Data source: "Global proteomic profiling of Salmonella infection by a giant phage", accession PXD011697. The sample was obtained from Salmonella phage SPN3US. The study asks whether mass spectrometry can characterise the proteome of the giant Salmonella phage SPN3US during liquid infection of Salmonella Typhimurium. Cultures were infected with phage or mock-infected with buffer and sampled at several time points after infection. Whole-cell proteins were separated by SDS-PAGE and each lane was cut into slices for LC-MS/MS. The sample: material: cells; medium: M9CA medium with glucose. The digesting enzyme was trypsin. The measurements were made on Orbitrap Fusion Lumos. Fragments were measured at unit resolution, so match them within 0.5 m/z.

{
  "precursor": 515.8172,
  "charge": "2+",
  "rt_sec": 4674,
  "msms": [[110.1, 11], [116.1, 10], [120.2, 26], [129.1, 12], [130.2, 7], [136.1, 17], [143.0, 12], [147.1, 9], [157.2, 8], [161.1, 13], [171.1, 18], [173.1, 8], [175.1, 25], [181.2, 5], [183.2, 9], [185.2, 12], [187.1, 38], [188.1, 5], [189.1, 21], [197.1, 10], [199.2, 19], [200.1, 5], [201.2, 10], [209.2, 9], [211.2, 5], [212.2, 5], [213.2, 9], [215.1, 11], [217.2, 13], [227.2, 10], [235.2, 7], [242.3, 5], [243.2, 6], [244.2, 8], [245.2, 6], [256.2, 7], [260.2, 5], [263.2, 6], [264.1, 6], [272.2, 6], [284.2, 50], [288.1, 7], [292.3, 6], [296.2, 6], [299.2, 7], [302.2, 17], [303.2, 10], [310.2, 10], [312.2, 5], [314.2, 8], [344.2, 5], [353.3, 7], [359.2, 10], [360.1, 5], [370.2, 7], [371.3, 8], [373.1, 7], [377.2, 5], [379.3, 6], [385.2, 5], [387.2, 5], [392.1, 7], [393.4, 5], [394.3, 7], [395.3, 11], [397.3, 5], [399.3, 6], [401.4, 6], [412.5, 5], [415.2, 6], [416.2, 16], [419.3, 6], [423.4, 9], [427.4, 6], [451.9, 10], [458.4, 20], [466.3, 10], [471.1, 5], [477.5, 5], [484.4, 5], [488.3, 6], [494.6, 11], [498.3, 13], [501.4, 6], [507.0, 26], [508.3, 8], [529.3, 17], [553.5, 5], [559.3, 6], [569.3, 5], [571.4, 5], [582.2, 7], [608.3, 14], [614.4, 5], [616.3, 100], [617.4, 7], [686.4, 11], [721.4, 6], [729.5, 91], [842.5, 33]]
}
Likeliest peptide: STILSLIQR
Estimated probability: 65%
Also possible: STLLSLIQR, probability 30%
Leucine and isoleucine cannot be told apart here.
Peak labels for the first candidate: 616.3 y5, 729.5 y6, 284.2 b3-18, 842.5 y7, 507.0 precursor-18^2+, 175.1 y1, 189.1 b2, 171.1 b2-18, 529.3 y4, 302.2 b3, 416.2 y3, 161.1 a2, 157.2 y1-18, 617.4 y5 13C, 415.2 b4, 484.4 b5-18, 397.3 b4-18